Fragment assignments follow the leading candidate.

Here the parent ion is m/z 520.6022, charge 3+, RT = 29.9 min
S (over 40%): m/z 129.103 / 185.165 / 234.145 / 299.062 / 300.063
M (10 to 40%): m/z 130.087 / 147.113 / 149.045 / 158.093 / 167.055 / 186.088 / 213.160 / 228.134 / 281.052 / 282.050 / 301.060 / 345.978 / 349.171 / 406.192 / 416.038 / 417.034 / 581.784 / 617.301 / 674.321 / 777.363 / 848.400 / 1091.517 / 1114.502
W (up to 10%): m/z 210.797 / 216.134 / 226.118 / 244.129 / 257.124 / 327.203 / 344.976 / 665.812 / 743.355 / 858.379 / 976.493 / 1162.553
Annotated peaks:
- 185.165: a(2)+
- 234.145: y(2)+
- 129.103: y(1)-H2O+
- 848.400: y(8)+
- 674.321: y(13)++
- 147.113: y(1)+
- 213.160: b(2)+
- 186.088: internal NA
- 406.192: y(4)+
- 158.093: internal NA-CO
- 777.363: y(7)+
- 130.087: y(1)-NH3+
- 349.171: y(3)+
- 581.784: y(11)++
- 617.301: y(12)++
- 228.134: internal IN
- 1091.517: y(10)+
- 216.134: y(2)-H2O+
- 665.812: y(13)-NH3++
- 1162.553: y(11)+
- 976.493: y(9)+
- 244.129: internal DK
- 257.124: internal NAA
- 327.203: b(3)+
Best candidate: VINAADKAEELGN[+0.9840]SK
Posterior probability: 99%
Not ruled out: none
PTMs: deamidation on N13
Chemical formula: C65H110N18O26
Matched intensity: 65%
Bond coverage: 11 of 14
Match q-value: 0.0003
Protein's organism: Clostridioides difficile
Measured neutral mass: 1558.785 Da
Residues whose order the peaks leave open: V1-I2, E9-L11

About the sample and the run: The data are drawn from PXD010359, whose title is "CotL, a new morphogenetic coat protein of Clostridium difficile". The sample derives from Clostridioides difficile 630. Recorded for this sample: strain: 630; material: spores; extract: total spore proteins, urea 8 M. Peptides were generated by digestion with trypsin. Run on Q Exactive HF, fragmented with HCD.